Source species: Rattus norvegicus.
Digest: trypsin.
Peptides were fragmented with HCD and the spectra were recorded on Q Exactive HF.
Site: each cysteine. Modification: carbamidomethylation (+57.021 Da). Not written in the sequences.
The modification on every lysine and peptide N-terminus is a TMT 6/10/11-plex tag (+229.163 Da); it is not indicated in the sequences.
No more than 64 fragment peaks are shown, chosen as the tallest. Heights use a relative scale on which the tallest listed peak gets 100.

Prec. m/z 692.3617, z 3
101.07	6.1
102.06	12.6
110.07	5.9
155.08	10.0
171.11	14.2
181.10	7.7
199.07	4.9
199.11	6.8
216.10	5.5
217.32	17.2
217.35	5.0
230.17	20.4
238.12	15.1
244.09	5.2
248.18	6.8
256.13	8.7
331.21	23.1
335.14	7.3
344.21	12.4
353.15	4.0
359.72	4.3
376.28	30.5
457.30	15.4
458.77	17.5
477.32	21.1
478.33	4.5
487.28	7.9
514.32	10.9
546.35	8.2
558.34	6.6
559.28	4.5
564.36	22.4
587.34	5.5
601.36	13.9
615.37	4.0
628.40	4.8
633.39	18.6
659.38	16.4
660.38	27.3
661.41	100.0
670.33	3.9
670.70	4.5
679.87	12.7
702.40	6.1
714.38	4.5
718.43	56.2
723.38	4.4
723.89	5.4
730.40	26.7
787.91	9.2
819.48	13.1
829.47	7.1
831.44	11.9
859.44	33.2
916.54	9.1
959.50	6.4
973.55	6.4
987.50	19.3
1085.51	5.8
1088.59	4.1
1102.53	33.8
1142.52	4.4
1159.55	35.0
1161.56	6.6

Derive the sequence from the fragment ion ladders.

Precursor m/z 692.3617 at 3+ works out to 2074.063 Da neutral mass.

y ladder from the C-terminus, baseline water + proton = 19.018:
y1 376.28: +357.26 = K(+229.16)
y2 477.32: +101.04 = T
y3 564.36: +87.04 = S
y4 661.41: +97.05 = P
y5 718.43: +57.02 = G
y6 819.48: +101.05 = T
y7 916.54: +97.06 = P
y8 973.55: +57.01 = G
y9 1088.59: +115.04 = D
Intact peptide (MH+) less the final y ion: 986.48 = an unassigned stretch

Series: b; read from: N-terminus; start: a proton (1.007):
b1 344.21: +343.20 = N with the terminal +229.16
b2 457.30: +113.09 = L/I
b3 514.32: +57.02 = G
b4 601.36: +87.04 = S
b5 730.40: +129.04 = E
b6 859.44: +129.04 = E
b7 987.50: +128.06 = Q
b8 1102.53: +115.03 = D
b9 1159.55: +57.02 = G

The peptide that matches is NIGSEEQDGPTGPSTK, with a calculated mass of 2074.058 Da. These steps cannot tell L from I.

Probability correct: 99%
Ions assigned: 101.07 is Imm-Q; 102.06 is Imm-E; 155.08 is int(GP); 171.11 is int(IG); 181.10 is int(PT-H2O); 199.11 is int(PT); 216.10 is int(QD-CO); 230.17 is whole tag; 238.12 is int(GPT-H2O); 244.09 is int(QD); 256.13 is int(GPT); 331.21 is y4++; 344.21 is b1+; 359.72 is y5++; 376.28 is y1+; 457.30 is b2+; 458.77 is y7++; 477.32 is y2+; 487.28 is y8++; 514.32 is b3+; 546.35 is y3-H2O+; 564.36 is y3+; 601.36 is b4+; 661.41 is y4+; 702.40 is a5+; 718.43 is y5+; 730.40 is b5+; 819.48 is y6+; 831.44 is a6+; 859.44 is b6+; 916.54 is y7+; 959.50 is a7+; 973.55 is y8+; 987.50 is b7+; 1088.59 is y9+; 1102.53 is b8+; 1142.52 is b9-NH3+; 1159.55 is b9+